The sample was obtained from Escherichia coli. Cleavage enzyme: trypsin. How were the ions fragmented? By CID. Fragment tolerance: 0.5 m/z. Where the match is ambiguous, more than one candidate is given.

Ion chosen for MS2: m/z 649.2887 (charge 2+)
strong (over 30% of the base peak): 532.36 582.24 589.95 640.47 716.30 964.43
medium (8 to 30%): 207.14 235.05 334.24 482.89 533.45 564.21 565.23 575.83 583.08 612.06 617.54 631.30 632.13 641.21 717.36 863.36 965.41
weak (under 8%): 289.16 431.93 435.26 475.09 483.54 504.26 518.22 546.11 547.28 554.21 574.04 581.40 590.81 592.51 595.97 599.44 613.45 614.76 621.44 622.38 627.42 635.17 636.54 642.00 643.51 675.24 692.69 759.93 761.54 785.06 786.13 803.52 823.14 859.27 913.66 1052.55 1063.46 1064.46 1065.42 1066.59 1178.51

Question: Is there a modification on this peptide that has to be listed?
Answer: Yes, list oxidation on M5.

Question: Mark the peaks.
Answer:
y(4) 504.26
y(6) 716.30
y(7) 863.36
y(8) 964.43
y(8)(2+) 482.89
y(9) 1063.46
y(9)(2+) 532.36
b(2) 235.05
b(3) 334.24
b(4) 435.26
b(5) 582.24
b(9) 1052.55
b(5)-18 564.21
a(2) 207.14
a(5) 554.21
precursor-18(2+) 640.47
b(5)+i 583.08
y(6)+i 717.36
y(8)+i 965.41
y(9)+i 1064.46

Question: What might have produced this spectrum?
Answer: SFVTM[Oxidation]PDEEAR [0.99]

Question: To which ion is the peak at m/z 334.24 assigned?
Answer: At m/z 334.24: b(3), corresponding to the first 3 residues (SFV), charge 1+.